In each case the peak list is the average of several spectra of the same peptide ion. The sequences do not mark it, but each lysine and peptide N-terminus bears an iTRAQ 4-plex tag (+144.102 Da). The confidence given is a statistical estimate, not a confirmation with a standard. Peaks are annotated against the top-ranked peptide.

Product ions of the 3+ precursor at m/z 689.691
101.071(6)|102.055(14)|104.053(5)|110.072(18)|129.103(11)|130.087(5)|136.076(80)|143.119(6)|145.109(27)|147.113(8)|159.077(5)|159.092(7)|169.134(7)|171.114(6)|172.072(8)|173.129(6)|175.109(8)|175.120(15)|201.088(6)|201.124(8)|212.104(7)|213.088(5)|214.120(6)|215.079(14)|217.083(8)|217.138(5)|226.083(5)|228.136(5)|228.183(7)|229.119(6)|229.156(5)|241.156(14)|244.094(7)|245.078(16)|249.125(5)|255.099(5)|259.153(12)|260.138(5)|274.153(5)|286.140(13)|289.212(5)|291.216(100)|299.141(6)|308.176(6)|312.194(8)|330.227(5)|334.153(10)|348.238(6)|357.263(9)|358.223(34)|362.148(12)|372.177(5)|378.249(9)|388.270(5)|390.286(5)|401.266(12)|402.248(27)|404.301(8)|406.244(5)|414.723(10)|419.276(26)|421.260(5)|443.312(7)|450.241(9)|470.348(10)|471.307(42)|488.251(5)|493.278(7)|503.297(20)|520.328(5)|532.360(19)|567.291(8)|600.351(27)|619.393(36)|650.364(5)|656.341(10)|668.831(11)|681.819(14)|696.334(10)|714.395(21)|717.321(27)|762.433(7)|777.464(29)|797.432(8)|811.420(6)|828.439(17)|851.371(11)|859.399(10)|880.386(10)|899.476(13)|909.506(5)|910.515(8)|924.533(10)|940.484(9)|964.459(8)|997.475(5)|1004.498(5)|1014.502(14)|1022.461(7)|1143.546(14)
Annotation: 291.22: y1 +K, 419.28: y2 +Q, 532.36: y3 +L, 619.39: y4 +S, 777.46: y6 +SA, 924.53: y7 +F, 259.15: b1 +N, 358.22: b2 +V, 471.31: b3 +I, 600.35: b4 +E, 714.40: b5 +N, 828.44: b6 +N, 899.48: b7 +A, 1014.50: b8 +D, 1143.55: b9 +E, 401.27: y2-18, 402.25: y2-17, 668.83: y11-17^2+, 997.48: b8-17, 330.23: a2, 443.31: a3, 101.07: immonium Q, 102.06: immonium E, 145.11: cleaved tag
ID: NVIENNADEFSASLQK (prob. 99%)
Explained intensity: 43% | Cleavages seen: 14 of 15 | Stretches of unproven order: S11-A12

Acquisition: Organism: Plasmodium falciparum. Fragmentation: HCD.